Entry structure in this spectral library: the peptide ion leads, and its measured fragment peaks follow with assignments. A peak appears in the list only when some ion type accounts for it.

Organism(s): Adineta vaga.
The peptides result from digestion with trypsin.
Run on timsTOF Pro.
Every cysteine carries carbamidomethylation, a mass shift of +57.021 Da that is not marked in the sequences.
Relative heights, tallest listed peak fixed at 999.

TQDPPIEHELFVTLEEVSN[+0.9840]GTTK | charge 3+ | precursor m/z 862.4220
328.113, 97 [b3-NH3]
345.143, 244 [b3]
406.230, 116 [y4]
473.226, 102 [int TLEE]
521.260, 389 [y5]
539.765, 193 [y10++]
590.291, 114 [y11++]
590.798, 119 [y11++ isotope]
608.291, 999 [y6]
654.318, 222 [b11++]
654.820, 355 [b11++ isotope]
703.851, 168 [b12++]
704.352, 281 [y13-H2O++]
707.354, 155 [y7]
745.378, 172 [b13-H2O++]
745.882, 177 [b13-H2O++ isotope]
754.375, 468 [b13++]
801.911, 248 [b14-H2O++]
810.920, 270 [b14++]
836.400, 535 [y8]
856.424, 180 [parent-H2O+++]
866.934, 149 [b15-NH3++]
965.440, 818 [y9]
1121.073, 542 [y20++]
1178.579, 422 [y21++]
How sure: 0.95

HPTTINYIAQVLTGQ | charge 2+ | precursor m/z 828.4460
235.121, 122 [b2]
299.172, 128 [int AQV]
305.145, 626 [y3]
313.188, 115 [int IAQ]
412.256, 107 [int IAQV]
414.208, 159 [b7++]
418.229, 494 [y4]
470.749, 734 [b8++]
499.281, 100 [y5-H2O]
504.281, 112 [int INYI]
506.267, 541 [b9++]
517.300, 203 [y5]
550.298, 143 [b5]
561.788, 177 [b10-NH3++]
570.299, 609 [b10++]
619.833, 701 [b11++]
620.331, 799 [b11++ isotope]
645.362, 206 [y6]
664.342, 551 [b6]
716.395, 477 [y7]
717.894, 290 [b13-H2O++]
726.893, 213 [b13++]
819.431, 392 [parent-H2O++]
940.489, 871 [b8]
1011.527, 999 [b9]
1106.571, 242 [y10]
1139.587, 571 [b10]
1140.585, 612 [b10 isotope]
1238.655, 499 [b11]
1351.738, 266 [b12]
How sure: 0.99

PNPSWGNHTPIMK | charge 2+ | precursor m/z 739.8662
212.103, 56 [b2]
278.154, 127 [y2]
378.179, 47 [b4-H2O]
379.164, 49 [b4-NH3]
391.238, 44 [y3]
396.188, 26 [b4]
488.293, 276 [y4]
542.274, 25 [y9++]
565.240, 44 [b5-NH3]
585.789, 102 [y10++]
589.339, 131 [y5]
601.293, 71 [b11++]
625.315, 78 [y11-H2O++]
625.811, 110 [y11-NH3++]
634.318, 999 [y11++]
666.821, 49 [b12++]
679.296, 49 [int PSWGNH]
682.831, 65 [y12-NH3++]
691.342, 194 [y12++]
691.843, 241 [y12++ isotope]
726.401, 72 [y6]
730.862, 140 [parent-H2O++]
731.358, 287 [parent-NH3++]
736.315, 38 [b7-NH3]
840.439, 76 [y7]
890.390, 55 [b8]
897.460, 247 [y8]
974.423, 31 [b9-NH3]
991.452, 147 [b9]
1083.539, 121 [y9]
1084.544, 130 [y9 isotope]
1170.579, 50 [y10]
1201.586, 28 [b11]
1249.616, 55 [y11-H2O]
1267.623, 259 [y11]
How sure: 0.99